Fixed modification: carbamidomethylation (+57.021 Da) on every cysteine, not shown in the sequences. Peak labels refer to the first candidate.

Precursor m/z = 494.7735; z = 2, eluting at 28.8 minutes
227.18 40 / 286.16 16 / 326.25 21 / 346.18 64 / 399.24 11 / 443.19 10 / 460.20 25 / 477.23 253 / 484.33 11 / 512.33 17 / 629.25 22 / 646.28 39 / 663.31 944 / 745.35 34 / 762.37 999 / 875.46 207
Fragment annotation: 346.18 y3, 477.23 y4, 663.31 y5, 762.37 y6, 875.46 y7, 227.18 b2, 326.25 b3, 512.33 b4, 460.20 y4-NH3, 646.28 y5-NH3, 745.35 y6-NH3
Candidate peptides:
1. LLVWMGNR - 0.99
PTMs: none
Chemical formula: C45H73N13O10S
Monoisotopic mass: 987.5324 Da
Backbone bonds with an ion: 5 of 7
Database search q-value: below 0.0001

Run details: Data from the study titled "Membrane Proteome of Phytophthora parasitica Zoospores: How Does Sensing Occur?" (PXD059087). The sample material stems from Phytophthora nicotianae. Sample conditions: material: zoospore flagella membrane fraction; time: zoospore stage; medium: V8 liquid medium, then 2% water agar for 7 days, zoospores released in water; extract: membrane-enriched (Mem-PER), SDS-PAGE gel band in-gel tryptic digest. The proteins were cleaved with trypsin. Measured on timsTOF Pro.